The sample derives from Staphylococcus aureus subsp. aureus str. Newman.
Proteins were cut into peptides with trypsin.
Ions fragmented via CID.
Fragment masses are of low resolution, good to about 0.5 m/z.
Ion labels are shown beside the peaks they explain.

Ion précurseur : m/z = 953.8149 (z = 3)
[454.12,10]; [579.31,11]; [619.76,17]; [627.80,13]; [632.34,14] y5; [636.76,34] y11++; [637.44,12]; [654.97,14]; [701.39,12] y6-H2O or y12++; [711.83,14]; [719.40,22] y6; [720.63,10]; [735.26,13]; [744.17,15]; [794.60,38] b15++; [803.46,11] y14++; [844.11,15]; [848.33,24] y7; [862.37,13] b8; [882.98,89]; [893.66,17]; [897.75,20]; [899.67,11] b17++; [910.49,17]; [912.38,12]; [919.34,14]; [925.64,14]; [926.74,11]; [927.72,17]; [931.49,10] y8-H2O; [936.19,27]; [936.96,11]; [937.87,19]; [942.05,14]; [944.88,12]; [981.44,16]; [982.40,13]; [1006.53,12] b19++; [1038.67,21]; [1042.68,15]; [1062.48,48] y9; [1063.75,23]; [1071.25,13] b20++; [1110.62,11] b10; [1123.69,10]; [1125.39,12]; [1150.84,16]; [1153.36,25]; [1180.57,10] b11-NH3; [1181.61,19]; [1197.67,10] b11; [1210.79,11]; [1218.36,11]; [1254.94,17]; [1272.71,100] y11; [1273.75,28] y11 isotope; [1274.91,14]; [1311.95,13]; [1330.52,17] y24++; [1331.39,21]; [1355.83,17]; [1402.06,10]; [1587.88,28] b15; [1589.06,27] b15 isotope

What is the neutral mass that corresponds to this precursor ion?
Mass (neutral) 2858.423 Da, computed as (m/z − 1.00728) × 3.

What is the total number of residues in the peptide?
26 amino acid residues.

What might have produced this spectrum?
TVAK(+8)PIDEFTSGGFEPILTESYQADK(+8) - 99%

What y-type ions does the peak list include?
y5, y6, y7, y9, y11, y14 and y24.

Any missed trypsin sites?
No, none.